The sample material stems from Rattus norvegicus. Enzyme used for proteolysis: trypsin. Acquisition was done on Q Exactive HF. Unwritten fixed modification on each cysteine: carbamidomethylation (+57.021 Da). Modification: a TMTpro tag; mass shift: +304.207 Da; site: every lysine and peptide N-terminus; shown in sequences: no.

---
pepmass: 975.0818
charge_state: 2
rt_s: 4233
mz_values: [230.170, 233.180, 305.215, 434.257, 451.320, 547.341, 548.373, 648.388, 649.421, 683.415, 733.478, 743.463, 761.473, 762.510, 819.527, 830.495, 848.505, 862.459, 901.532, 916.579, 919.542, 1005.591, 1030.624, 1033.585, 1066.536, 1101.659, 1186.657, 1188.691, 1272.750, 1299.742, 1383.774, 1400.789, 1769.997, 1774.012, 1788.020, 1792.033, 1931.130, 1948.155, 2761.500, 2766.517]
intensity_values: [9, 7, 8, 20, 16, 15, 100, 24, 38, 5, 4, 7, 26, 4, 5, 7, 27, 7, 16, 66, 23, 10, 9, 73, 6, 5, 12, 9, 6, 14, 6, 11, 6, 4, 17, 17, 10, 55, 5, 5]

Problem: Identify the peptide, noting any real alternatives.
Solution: ELTLSANPGITPK - 99%

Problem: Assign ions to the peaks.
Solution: 305.215 (tag ion), 434.257 (b1), 451.320 (y1), 547.341 (b2), 548.373 (y2), 648.388 (b3), 649.421 (y3), 733.478 (a4), 743.463 (b4-H2O), 761.473 (b4), 762.510 (y4), 819.527 (y5), 830.495 (b5-H2O), 848.505 (b5), 901.532 (b6-H2O), 916.579 (y6), 919.542 (b6), 1005.591 (a7), 1030.624 (y7), 1033.585 (b7), 1101.659 (y8), 1188.691 (y9), 1383.774 (b11-H2O)

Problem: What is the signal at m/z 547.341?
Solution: The ion b2 accounts for m/z 547.341: the first 2 residues (EL), charge 1+.

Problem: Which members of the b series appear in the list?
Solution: b1, b2, b3, b4, b5, b6 and b7.

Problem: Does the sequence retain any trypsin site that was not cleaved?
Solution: None were missed.